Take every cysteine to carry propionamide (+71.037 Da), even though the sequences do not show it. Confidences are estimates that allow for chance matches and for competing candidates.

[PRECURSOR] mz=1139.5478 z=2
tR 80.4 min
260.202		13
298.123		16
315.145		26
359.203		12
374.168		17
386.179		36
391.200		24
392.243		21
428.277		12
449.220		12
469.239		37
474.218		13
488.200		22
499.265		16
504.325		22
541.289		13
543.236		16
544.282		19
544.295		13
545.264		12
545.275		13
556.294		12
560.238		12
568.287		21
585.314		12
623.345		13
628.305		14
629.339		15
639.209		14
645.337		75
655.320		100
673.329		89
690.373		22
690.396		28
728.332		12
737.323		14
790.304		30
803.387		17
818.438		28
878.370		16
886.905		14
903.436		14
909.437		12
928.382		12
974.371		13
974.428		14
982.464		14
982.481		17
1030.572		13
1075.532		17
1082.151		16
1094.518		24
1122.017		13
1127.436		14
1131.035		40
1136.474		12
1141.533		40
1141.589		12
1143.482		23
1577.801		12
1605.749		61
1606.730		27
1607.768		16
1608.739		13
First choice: WQASSLPADDLCTEN[Deamidated]AIMLK
Est. probability: 60%
Lower-ranked matches: none found
Neutral mass: 2277.081 Da
Assignments:
260.202		13 ?
298.123		16 b2-NH3
315.145		26 b2
359.203		12 ?
374.168		17 internal-QASS
386.179		36 b3
391.200		24 ?
392.243		21 ?
428.277		12 ?
449.220		12 ?
469.239		37 ?
474.218		13 ?
488.200		22 ?
499.265		16 ?
504.325		22 y4
541.289		13 ?
543.236		16 ?
544.282		19 ?
544.295		13 ?
545.264		12 ?
545.275		13 ?
556.294		12 ?
560.238		12 b5
568.287		21 ?
585.314		12 ?
623.345		13 ?
628.305		14 ?
629.339		15 ?
639.209		14 ?
645.337		75 a6
655.320		100 b6-H2O
673.329		89 b6
690.373		22 ?
690.396		28 y6
728.332		12 ?
737.323		14 ?
790.304		30 ?
803.387		17 y14++
818.438		28 ?
878.370		16 ?
886.905		14 ?
903.436		14 y16++
909.437		12 ?
928.382		12 ?
974.371		13 ?
974.428		14 ?
982.464		14 y18++
982.481		17 ?
1030.572		13 ?
1075.532		17 ?
1082.151		16 ?
1094.518		24 y9
1122.017		13 ?
1127.436		14 ?
1131.035		40 precursor-NH3++
1136.474		12 ?
1141.533		40 ?
1141.589		12 ?
1143.482		23 ?
1577.801		12 ?
1605.749		61 y14
1606.730		27 ?
1607.768		16 ?
1608.739		13 ?

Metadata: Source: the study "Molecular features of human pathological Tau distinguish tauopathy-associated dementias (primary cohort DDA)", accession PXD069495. Origin (species): Homo sapiens. Recorded for this sample: material: cerebral cortex; clinical group: Alzheimer disease; extract: sarkosyl-insoluble fraction. Cleaved with trypsin. Spectrometer: timsTOF Pro.